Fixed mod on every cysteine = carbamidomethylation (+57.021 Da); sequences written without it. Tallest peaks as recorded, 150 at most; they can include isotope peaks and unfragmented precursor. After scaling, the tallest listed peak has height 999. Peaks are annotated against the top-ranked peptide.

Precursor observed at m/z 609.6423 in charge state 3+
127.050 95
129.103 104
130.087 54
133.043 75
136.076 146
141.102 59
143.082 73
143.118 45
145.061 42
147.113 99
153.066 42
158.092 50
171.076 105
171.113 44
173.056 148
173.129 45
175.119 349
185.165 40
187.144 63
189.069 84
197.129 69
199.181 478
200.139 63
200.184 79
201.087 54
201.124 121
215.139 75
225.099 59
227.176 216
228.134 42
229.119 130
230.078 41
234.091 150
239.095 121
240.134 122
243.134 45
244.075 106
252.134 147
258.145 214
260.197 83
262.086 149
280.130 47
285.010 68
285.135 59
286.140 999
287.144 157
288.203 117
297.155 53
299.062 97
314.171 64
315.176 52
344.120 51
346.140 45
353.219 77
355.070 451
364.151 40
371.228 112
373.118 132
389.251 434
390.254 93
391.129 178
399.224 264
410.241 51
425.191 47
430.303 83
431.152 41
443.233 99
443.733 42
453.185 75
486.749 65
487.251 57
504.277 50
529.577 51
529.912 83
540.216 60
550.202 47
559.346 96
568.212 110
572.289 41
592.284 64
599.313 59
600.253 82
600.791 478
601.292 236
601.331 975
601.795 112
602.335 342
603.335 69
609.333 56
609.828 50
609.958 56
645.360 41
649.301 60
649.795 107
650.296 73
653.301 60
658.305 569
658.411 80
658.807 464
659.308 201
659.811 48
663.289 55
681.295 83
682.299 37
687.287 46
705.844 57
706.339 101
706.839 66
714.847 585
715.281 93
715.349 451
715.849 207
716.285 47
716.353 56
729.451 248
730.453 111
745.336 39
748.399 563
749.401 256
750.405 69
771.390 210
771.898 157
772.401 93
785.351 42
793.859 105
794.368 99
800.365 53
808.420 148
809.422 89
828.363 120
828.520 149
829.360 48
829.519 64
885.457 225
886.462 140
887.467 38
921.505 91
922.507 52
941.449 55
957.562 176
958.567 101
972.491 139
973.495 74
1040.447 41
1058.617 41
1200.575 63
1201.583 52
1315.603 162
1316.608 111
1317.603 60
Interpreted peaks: b3 at 286.140, y5 at 601.331, y13^2 at 714.847, y12^2 at 658.305, y6 at 748.399, int. II-CO at 199.181, y11^2 at 600.791, y12^2 iso1 at 658.807, y13^2 iso1 at 715.349, y3 at 389.251, y1 at 175.119, y5 iso1 at 602.335, b4 at 399.224, y6 iso1 at 749.401, y11^2 iso1 at 601.292, y7 at 885.457, int. II at 227.176, a3 at 258.145, y14^2 at 771.390, y13^2 iso2 at 715.849, y12^2 iso2 at 659.308, y12 at 1315.603, b3 iso1 at 287.144, y14^2 iso1 at 771.898, b2 at 173.056, y7 iso1 at 886.462, y8 at 972.491, int. DI at 229.119, int. DI-CO at 201.124, y2 at 288.203, y11^2 iso2 at 601.795, a4 at 371.228, y12 iso1 at 1316.608, y12-NH3^2 at 649.795, y13-NH3^2 at 706.339, y7^2 at 443.233, y14^2 iso2 at 772.401, y3 iso1 at 390.254, int. II-CO iso1 at 200.184, int. TI at 215.139, y8 iso1 at 973.495, y12-NH3^2 iso1 at 650.296, int. TI-H2O at 197.129, y6 iso2 at 750.405, y5 iso2 at 603.335, y13-NH3^2 iso1 at 706.839, y8^2 at 486.749, y11-NH3^2 at 592.284, int. TI-CO at 187.144, y11 at 1200.575, y12-H2O^2 at 649.301, y12 iso2 at 1317.603, int. HF at 285.135, int. SH at 225.099, y13-H2O^2 at 705.844, y8^2 iso1 at 487.251, y13^2 iso3 at 716.353, y11 iso1 at 1201.583, int. DGGN at 344.120, y1-NH3 at 158.092, y4 at 504.277, y12^2 iso3 at 659.811, a2 at 145.061, y7^2 iso1 at 443.733, int. DGG at 230.078, y7 iso2 at 887.467
Putative peptide: GDIIIDGGNSHFPDTIR (0.99)
Elemental formula: C79H123N23O27; Theoretical neutral mass: 1825.8959 Da; Explained intensity: 64%; Backbone bonds with an ion: 13 of 16; From protein: 6-phosphogluconate dehydrogenase, decarboxylating (gnd, L7VV64); Residues: 95-111; Observed mass: 1825.905 Da; Stretches of unproven order: G1-D2, G7-N9

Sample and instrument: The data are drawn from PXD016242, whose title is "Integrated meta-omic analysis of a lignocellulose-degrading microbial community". Sample details: organism: SEM1b microbial consortium (Ruminiclostridium thermocellum, Coprothermobacter proteolyticus, Methanothermobacter thermautotrophicus and others); material: cells from culture; medium: spruce cellulose medium; time: 38 h. Protease used: trypsin. For these measurements the instrument was Q Exactive and fragmentation was done by HCD.